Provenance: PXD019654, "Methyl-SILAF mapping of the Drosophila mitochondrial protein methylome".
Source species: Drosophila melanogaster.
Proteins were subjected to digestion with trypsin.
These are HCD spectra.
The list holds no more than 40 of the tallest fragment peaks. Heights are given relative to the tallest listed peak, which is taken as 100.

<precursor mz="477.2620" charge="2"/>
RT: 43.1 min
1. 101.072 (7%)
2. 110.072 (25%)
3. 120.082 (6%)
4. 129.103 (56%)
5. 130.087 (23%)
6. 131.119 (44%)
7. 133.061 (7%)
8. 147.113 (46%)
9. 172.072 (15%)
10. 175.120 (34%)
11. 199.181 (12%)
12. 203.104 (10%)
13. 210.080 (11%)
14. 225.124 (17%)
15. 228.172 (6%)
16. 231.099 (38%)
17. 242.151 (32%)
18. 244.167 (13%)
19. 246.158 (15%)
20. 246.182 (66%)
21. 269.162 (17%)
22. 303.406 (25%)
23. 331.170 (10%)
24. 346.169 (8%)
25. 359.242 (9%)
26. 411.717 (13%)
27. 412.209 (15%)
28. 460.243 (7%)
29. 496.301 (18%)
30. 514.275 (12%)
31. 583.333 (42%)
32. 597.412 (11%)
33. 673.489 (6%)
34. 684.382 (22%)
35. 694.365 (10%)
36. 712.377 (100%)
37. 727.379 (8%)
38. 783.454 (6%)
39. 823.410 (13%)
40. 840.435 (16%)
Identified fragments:
175.120  y1+
246.158  y2+
359.242  y3+
496.301  y4+
583.333  y5+
712.377  y6+
840.435  y7+
242.151  b2+
694.365  y6-H2O+
823.410  y7-NH3+
411.717  y7-H2O++
412.209  y7-NH3++
225.124  b2-NH3+
101.072  immonium Q
110.072  immonium H
Peptide call: LQESHLAR
How sure: 0.99
Modified residues: none
Calculated mass: 952.5090 Da
Mass error: +0.4 ppm
Residues whose order the peaks leave open: none